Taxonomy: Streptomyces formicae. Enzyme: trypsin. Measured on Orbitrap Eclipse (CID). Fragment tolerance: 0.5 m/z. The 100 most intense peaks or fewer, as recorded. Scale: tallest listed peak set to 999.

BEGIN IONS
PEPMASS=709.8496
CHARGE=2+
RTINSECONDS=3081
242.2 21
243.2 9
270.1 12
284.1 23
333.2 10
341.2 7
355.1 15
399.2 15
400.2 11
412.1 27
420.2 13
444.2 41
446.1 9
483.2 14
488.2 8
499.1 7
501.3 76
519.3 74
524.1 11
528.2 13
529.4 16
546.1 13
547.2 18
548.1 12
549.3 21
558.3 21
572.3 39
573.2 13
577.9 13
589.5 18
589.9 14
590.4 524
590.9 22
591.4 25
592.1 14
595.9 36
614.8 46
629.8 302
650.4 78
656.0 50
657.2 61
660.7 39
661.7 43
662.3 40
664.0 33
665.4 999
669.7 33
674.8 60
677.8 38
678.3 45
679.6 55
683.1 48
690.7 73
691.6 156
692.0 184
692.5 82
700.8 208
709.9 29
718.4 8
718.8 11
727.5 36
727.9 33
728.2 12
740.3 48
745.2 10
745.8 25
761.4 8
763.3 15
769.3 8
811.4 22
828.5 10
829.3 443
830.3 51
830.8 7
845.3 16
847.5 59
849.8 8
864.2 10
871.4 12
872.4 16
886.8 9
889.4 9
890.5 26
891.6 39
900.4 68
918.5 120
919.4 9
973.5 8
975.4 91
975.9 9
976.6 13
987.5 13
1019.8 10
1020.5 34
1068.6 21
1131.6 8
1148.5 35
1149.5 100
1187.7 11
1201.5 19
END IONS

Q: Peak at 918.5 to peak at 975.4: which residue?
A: The spacing of 56.9 matches glycine (G), whose residue mass is 57.0.

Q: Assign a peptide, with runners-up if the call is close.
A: {"[TMTpro]-DVAPC[Carbamidomethyl]AGPEGAA": 0.99}

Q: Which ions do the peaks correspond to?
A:
* 444.2 = y5
* 519.3 = b2
* 590.4 = b3
* 700.8 = p-H2O++
* 811.4 = y9-H2O
* 829.3 = y9
* 830.3 = y9 13C
* 847.5 = b5
* 890.5 = a6
* 918.5 = b6
* 919.4 = b6 13C
* 975.4 = b7

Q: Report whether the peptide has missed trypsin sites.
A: No.

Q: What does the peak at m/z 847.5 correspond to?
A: m/z 847.5 is identified as b5, representing the first 5 residues (DVAPC), charge 1+.

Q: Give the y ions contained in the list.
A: y5 and y9.